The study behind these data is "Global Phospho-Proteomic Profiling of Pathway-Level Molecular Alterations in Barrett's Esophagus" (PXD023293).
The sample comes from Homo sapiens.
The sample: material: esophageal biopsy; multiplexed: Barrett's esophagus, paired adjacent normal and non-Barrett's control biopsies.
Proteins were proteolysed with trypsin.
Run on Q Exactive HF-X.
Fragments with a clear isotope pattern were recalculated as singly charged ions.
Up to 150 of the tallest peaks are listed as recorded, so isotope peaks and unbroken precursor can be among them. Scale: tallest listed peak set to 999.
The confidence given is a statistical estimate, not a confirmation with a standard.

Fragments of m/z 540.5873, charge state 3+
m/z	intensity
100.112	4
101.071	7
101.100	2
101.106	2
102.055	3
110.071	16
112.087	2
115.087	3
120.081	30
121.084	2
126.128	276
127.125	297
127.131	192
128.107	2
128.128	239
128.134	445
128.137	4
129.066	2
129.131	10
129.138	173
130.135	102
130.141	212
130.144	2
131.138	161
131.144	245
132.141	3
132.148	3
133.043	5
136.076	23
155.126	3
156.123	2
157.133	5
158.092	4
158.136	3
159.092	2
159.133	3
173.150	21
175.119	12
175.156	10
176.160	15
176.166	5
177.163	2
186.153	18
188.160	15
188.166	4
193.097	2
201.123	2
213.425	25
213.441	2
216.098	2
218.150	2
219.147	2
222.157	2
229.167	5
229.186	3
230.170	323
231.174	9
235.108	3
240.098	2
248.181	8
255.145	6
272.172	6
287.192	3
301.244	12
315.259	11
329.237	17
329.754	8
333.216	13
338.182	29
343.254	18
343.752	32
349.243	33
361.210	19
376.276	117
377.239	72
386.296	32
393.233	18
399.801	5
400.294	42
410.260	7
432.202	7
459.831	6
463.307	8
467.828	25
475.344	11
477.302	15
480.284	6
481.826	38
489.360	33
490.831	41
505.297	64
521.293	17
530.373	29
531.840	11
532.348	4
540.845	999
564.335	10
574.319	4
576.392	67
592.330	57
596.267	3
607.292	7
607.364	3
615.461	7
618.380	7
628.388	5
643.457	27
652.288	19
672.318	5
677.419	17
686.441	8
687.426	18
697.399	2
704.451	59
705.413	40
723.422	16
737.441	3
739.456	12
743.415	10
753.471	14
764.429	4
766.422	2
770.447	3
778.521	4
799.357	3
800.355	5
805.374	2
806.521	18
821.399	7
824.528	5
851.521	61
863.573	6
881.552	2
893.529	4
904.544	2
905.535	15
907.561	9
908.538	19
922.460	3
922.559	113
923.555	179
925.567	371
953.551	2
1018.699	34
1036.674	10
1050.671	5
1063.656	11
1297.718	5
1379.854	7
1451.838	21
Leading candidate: [+229.1629]-YQQGDFGYC[+57.0215]PR (prob. 0.90)
Modified residues: a TMT 6/10/11-plex tag on the N-terminus and carbamidomethylation on C9; Monoisotopic mass: 1618.7401 Da; Precursor error: -0.0 ppm; Matched intensity: 47%; Cleavages seen: 7 of 10; Protein: Casein kinase II subunit beta (CSNK2B, P67870); Position in protein: 101-111; Measured neutral mass: 1618.740 Da; Order taken from the database: Q3-D5, G7-Y8
Peaks accounted for: imm. Q 101.071, imm. R-NH3 112.087, imm. F 120.081, imm. F isotope 121.084, reporter 126.128, reporter 127.125, reporter 127.131, reporter 128.128, reporter 128.134, reporter 128.137, reporter 129.131, reporter 129.138, reporter 130.135, reporter 130.141, reporter 130.144, reporter 131.138, reporter 131.144, reporter isotope 132.141, reporter isotope 132.148, imm. C(cam) 133.043, imm. Y 136.076, y1-NH3 158.092, y1 175.119, intact tag 230.170, intact tag isotope 231.174, y2-NH3 255.145, y2 272.172, b1 393.233, y3 432.202, b2 521.293, y5 652.288, y6 799.357, b5 821.399